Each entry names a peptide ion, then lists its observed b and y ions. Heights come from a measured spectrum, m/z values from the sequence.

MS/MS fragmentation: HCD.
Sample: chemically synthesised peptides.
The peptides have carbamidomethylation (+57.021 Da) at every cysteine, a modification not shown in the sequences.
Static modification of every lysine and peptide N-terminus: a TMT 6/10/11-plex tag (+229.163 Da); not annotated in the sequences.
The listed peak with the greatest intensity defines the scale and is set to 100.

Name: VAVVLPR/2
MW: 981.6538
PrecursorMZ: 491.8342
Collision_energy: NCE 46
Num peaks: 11
175.119 34 y_1
272.172 29 y_2
329.239 27 b_1
385.256 7 y_3
400.276 70 b_2
484.324 6 y_4
499.344 100 b_3
583.393 4 y_5
598.413 37 b_4
654.430 13 y_6
711.497 3 b_5

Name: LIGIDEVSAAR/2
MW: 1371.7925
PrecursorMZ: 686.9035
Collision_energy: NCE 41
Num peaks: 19
175.119 84 y_1
246.156 11 y_2
317.193 9 y_3
343.254 100 b_1
404.225 14 y_4
456.338 35 b_2
503.294 44 y_5
513.360 44 b_3
626.444 28 b_4
632.336 89 y_6
741.471 73 b_5
747.363 14 y_7
860.447 6 y_8
870.513 64 b_6
917.469 41 y_9
969.582 9 b_7
1030.553 44 y_10
1056.614 8 b_8
1127.651 2 b_9

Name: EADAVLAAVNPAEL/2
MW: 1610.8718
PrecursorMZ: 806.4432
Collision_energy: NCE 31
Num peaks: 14
261.145 9 y_2
332.182 5 y_3
359.213 4 b_1
429.234 100 y_4
543.277 20 y_5
545.277 21 b_3
616.314 20 b_4
715.382 73 b_5
828.466 59 b_6
899.504 68 b_7
970.541 89 b_8
1069.609 60 b_9
1182.636 3 y_12
1183.652 57 b_10